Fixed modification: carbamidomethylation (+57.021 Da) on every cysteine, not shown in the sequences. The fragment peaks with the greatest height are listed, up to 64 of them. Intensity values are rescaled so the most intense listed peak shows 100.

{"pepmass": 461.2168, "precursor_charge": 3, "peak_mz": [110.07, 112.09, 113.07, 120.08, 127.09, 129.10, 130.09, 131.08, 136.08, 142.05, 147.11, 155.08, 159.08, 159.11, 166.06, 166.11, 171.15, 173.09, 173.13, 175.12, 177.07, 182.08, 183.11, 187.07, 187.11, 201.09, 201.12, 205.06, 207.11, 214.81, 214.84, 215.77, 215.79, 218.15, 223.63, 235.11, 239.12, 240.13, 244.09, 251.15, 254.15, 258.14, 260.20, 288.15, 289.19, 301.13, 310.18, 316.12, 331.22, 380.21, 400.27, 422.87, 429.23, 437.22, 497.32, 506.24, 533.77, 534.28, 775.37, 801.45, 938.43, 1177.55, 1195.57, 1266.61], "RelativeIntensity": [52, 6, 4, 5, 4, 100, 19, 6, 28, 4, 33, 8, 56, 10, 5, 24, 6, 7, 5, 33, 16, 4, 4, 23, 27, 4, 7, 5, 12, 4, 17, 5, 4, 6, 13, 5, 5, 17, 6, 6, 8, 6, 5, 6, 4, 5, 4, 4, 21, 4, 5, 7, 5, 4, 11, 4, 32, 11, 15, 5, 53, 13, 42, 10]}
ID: N[+0.9840]AEKYAEEDRR - strong, 95%
Theoretical neutral mass: 1380.6270 Da | Share of listed intensity explained: 49% | Backbone bonds with an ion: 9 of 10 | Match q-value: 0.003 | Source protein: Stress-70 protein, mitochondrial (Hspa9, P38647) | Residues: 564-574 | Residues whose order the peaks leave open: A6-E7
Ion assignments:
112.09 → imm. R-NH3
136.08 → imm. Y
159.08 → a2
166.11 → y2^2
173.09 → int. AE-CO
175.12 → y1
187.07 → b2
201.09 → int. AE
207.11 → int. YA-CO
223.63 → y3^2
235.11 → int. YA
240.13 → int. EK-H2O
258.14 → int. EK
288.15 → y4^2
316.12 → b3
331.22 → y2
422.87 → y10^3
533.77 → y8^2
775.37 → y6
938.43 → y7
1177.55 → y9-H2O
1195.57 → y9
1266.61 → y10

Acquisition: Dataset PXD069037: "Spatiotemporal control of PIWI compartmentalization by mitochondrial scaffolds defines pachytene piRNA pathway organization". Sample from Mus musculus. Conditions of this sample: material: testis; genotype: wild type; time: adult; extract: immunoprecipitate. Peptides were generated by digestion with trypsin. Mass spectrometer: Q Exactive. Peaks come from MaxQuant's processed lists, in which most multiply charged fragments are given as 1+.